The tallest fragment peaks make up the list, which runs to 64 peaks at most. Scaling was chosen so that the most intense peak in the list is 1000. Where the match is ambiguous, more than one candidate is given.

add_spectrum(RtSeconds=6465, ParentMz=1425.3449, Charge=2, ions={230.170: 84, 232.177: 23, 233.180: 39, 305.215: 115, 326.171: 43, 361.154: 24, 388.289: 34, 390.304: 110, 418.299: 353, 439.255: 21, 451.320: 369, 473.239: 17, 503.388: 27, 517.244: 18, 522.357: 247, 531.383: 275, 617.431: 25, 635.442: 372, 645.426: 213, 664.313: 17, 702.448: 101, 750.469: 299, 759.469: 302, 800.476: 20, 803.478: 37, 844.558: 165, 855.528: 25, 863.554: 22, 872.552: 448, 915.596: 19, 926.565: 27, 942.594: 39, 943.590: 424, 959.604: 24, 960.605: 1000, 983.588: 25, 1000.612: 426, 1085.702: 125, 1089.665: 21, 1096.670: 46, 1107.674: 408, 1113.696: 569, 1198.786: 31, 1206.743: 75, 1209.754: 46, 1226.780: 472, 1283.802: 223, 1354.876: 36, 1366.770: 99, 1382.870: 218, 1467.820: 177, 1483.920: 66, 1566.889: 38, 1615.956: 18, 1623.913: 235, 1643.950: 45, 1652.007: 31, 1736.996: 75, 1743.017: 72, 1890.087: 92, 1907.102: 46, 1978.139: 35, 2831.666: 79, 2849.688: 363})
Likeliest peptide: (tmtpro)-LINGGIAGLIGVTC(cam)VFPIDLAK(tmtpro) (0.99)
Modified residues: a TMTpro tag on the N-terminus, carbamidomethylation on C14 and a TMTpro tag on K22 | Molecular formula: C119[13C]14H223N27[15N]4O34S | Error: +0.2 ppm | Intensity explained: 96% | Observed mass: 2848.675 Da
Assignments:
- y1, 451.320
- y2, 522.357
- y3, 635.442
- y4, 750.469
- y5, 863.554
- y6, 960.605
- y7, 1107.674
- y8, 1206.743
- y9, 1366.770
- y10, 1467.820
- y11, 1566.889
- y12, 1623.913
- y13, 1736.996
- y15, 1907.102
- y16, 1978.139
- b1, 418.299
- b2, 531.383
- b3, 645.426
- b4, 702.448
- b5, 759.469
- b6, 872.552
- b7, 943.590
- b8, 1000.612
- b9, 1113.696
- b10, 1226.780
- b11, 1283.802
- b12, 1382.870
- b13, 1483.920
- b14, 1643.950
- b15, 1743.017
- b16, 1890.087
- y6-H2O, 942.594
- y7-H2O, 1089.665
- b6-NH3, 855.528
- b7-NH3, 926.565
- b8-NH3, 983.588
- b9-NH3, 1096.670
- b10-NH3, 1209.754
- a1, 390.304
- a2, 503.388
- a3, 617.431
- a6, 844.558
- a7, 915.596
- a9, 1085.702
- a10, 1198.786
- a12, 1354.876
- a14, 1615.956
- precursor, 2849.688
- internal-PID, 326.171
- internal-VTC(cam), 361.154
- internal-PIDL, 439.255
- internal-FPID, 473.239
- intact tag, 305.215

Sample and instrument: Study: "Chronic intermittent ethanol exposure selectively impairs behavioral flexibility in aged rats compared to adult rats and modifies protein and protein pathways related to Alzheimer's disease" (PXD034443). Sample: Rattus norvegicus. Young adult (8 weeks) and aged (70 weeks) rats received ethanol or water by gavage every other day ten times, then were tested for spatial memory and behavioral flexibility. Hippocampal proteomes and phosphoproteomes were compared between ethanol- and water-treated rats within each age group using TMTpro multiplexing, with one plex per age group fractionated into many runs. Conditions of this sample: material: hippocampus; time: young adult (8 weeks old at start); tmt mix: ethanol gavage and water gavage rats; fraction: 3. The proteins were cleaved with trypsin. Run on Q Exactive HF.